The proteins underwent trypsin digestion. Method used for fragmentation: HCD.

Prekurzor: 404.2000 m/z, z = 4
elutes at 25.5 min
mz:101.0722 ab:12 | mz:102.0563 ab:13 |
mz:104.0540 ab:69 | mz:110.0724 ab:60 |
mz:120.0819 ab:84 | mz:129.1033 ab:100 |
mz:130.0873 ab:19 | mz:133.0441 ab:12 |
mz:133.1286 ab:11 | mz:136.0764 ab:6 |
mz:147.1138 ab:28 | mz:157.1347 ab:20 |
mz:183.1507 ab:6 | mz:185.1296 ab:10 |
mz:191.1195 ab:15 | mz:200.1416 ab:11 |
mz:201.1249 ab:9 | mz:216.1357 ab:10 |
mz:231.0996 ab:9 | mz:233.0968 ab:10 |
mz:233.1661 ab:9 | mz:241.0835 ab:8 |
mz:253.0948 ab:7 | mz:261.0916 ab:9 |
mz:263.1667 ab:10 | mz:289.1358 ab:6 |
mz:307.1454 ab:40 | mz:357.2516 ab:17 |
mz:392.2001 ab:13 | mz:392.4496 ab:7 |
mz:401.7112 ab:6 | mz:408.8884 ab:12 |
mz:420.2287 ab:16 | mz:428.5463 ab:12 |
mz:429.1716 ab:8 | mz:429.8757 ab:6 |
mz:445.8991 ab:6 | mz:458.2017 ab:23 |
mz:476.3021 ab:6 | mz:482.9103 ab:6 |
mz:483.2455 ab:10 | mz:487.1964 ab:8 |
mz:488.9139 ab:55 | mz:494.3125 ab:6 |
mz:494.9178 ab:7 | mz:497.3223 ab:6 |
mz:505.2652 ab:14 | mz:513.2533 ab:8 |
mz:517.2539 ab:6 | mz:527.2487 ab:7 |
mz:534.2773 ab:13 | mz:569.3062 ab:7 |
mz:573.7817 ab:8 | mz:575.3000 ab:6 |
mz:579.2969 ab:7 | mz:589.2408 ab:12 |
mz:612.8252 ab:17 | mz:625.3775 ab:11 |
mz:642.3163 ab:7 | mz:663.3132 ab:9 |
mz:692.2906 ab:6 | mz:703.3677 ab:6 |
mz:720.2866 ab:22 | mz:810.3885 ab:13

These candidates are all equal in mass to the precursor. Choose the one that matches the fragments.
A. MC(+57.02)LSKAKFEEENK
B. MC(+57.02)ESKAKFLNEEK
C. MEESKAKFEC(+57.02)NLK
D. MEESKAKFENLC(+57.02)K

Best fit: D
Matched b and y fragment ions: 2 for A, 2 for B, 10 for C and 12 for D.

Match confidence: high
Assigned peaks: immonium E 102.0563 | immonium M 104.0540 | immonium F 120.0819 | y1-H2O 129.1033 | y1-NH3 130.0873 | immonium C(cam) 133.0441 | y1 147.1138 | a2 233.0968 | b2 261.0916 | y2-H2O 289.1358 | y2 307.1454 | y10^3+ 408.8884 | y3 420.2287 | y12^3+ 494.9178 | y8^2+ 505.2652 | y4-NH3 517.2539 | y4 534.2773 | y9^2+ 569.3062 | y10^2+ 612.8252 | y5 663.3132 | y6 810.3885